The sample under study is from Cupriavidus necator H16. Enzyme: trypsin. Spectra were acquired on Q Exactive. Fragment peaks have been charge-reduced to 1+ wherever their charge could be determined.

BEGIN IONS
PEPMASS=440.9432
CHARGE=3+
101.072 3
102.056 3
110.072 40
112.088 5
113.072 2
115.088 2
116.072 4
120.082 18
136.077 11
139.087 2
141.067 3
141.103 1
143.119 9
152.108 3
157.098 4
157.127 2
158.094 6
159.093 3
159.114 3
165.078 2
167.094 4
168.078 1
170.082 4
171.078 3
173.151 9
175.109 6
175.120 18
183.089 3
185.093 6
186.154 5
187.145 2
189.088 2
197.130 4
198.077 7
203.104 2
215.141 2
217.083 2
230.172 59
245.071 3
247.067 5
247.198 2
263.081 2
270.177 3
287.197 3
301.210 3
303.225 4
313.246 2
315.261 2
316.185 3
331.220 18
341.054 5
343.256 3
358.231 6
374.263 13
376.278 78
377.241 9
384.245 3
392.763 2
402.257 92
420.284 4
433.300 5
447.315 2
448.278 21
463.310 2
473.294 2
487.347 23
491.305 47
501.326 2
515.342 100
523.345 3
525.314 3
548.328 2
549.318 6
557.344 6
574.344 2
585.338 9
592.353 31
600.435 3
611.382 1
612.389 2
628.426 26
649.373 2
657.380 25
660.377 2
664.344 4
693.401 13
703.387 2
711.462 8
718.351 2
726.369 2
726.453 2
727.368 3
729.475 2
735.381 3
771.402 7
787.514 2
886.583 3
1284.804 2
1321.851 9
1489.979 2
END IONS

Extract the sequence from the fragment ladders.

Precursor m/z = 440.9432, charge = 3+, neutral mass = 1319.808 Da.

y series, C-terminal end first, starting from the mass of water plus a proton (19.018):
y1 376.278: +357.260 = K(+229.16)
y2 491.305: +115.027 = D
y3 592.353: +101.048 = T
y4 693.401: +101.048 = T
Remainder from the last y ion to MH+: 627.41 = a stretch that the mass alone does not identify

b ladder as read from the N-terminus, with a proton (1.007) as the base:
b1 331.220: +330.213 = T with the terminal +229.16
b2 402.257: +71.037 = A
b3 515.342: +113.085 = L/I
b4 628.426: +113.084 = L/I
b5 729.475: +101.049 = T
The whole peptide (MH+ - H2O) lies 573.33 above the last b ion, matching a stretch that the mass alone does not identify

Sequence matched: [TMT6plex]-TAILTTDK[TMT6plex] (theoretical mass 1319.807 Da). Telling L from I takes more than these masses.

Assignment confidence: confident, 99%
What each peak is: 175.109 (int TT-CO); 185.093 (int TT-H2O); 187.145 (int LT-CO); 189.088 (int TD-CO); 197.130 (int LT-H2O); 203.104 (int TT); 215.141 (int LT); 217.083 (int TD); 230.172 (cleaved tag); 303.225 (a1); 331.220 (b1); 374.263 (a2); 376.278 (y1); 384.245 (b2-H2O); 402.257 (b2); 473.294 (y2-H2O); 487.347 (a3); 491.305 (y2); 515.342 (b3); 574.344 (y3-H2O); 592.353 (y3); 600.435 (a4); 628.426 (b4); 693.401 (y4); 711.462 (b5-H2O); 729.475 (b5)